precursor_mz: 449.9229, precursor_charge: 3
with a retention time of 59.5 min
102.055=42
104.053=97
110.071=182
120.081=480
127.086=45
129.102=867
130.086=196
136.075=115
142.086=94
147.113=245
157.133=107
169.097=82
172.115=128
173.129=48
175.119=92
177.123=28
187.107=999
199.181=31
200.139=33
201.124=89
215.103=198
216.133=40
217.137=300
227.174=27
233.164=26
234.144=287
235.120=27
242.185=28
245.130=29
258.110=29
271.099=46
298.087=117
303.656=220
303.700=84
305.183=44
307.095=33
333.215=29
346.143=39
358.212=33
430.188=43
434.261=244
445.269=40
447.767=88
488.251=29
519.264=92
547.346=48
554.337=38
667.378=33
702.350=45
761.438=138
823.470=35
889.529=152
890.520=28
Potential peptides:
1. DVMIKDVITVSK (almost certain)
Modifications: none
Elemental formula: C59H106N14O19S
Calculated mass: 1346.7479 Da
Precursor error: -0.8 ppm
Explained intensity: 63%
Marked peaks:
y1	147.113
y2	234.144
y3	333.215
y4	434.261
y5	547.346
y7	761.438
y8	889.529
y8++	445.269
b2	215.103
b3	346.143
b6	702.350
y1-H2O	129.102
y1-NH3	130.086
y2-H2O	216.133
a2	187.107
TV-CO internal	173.129
TV internal	201.124
MI-CO internal	217.137
IK internal	242.185
MI internal	245.130
MIKD internal	488.251
M immonium	104.053

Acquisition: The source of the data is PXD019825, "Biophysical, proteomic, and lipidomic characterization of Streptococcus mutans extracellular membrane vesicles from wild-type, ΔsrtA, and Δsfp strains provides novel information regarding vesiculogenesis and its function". The sample was prepared from Streptococcus mutans serotype C. Recorded for this sample: material: cytoplasmic membrane; medium: Terleckyj defined medium; genotype: wild type. Enzyme: trypsin. Spectra from Q Exactive HF.